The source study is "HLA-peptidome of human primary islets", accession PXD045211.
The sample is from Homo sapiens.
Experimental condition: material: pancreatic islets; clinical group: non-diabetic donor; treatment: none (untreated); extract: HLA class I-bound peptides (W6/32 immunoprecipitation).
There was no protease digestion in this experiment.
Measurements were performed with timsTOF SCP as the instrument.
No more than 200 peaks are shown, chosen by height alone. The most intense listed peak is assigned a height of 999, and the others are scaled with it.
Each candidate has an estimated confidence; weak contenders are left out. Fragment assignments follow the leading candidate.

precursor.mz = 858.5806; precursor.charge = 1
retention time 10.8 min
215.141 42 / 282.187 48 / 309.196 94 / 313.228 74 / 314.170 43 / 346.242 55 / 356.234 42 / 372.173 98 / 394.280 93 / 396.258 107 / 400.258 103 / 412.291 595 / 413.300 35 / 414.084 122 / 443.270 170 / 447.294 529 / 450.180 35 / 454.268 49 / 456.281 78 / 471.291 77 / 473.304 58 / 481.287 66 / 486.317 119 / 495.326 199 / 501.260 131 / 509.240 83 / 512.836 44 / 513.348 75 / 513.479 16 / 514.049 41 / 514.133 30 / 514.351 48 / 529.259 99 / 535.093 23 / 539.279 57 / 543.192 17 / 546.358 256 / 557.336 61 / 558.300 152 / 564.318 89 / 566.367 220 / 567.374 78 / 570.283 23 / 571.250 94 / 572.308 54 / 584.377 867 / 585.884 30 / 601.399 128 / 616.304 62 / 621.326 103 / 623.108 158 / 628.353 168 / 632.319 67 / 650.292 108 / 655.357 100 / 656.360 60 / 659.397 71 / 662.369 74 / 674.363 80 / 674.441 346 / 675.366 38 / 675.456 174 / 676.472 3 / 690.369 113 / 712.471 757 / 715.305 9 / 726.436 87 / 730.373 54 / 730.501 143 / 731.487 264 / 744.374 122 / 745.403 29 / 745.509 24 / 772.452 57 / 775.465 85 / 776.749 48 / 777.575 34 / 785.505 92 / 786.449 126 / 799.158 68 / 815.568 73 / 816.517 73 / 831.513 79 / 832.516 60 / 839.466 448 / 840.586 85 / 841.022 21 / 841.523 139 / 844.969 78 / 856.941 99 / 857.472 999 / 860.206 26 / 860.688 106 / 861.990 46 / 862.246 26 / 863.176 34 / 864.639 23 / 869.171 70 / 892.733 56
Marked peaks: 313.228 -> b3 | 346.242 -> y3 | 394.280 -> b4-H2O | 400.258 -> internal-AKVT | 412.291 -> b4 | 413.300 -> b4 isotope | 447.294 -> y4 | 495.326 -> b5-H2O | 513.348 -> b5 | 546.358 -> y5 | 566.367 -> b6-H2O | 567.374 -> b6-H2O isotope | 584.377 -> b6 | 674.441 -> y6 | 675.456 -> y6 isotope | 712.471 -> b7 | 745.509 -> y7 | 840.586 -> prec-H2O | 841.523 -> prec-NH3
Best candidate: IAKVTAKK [very high, 99%]
Modifications: none
Elemental formula: C39H75N11O10
Error: +4.1 ppm
Matched intensity: 39%
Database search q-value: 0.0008
Protein: MICOS complex subunit MIC27 (APOOL, Q6UXV4)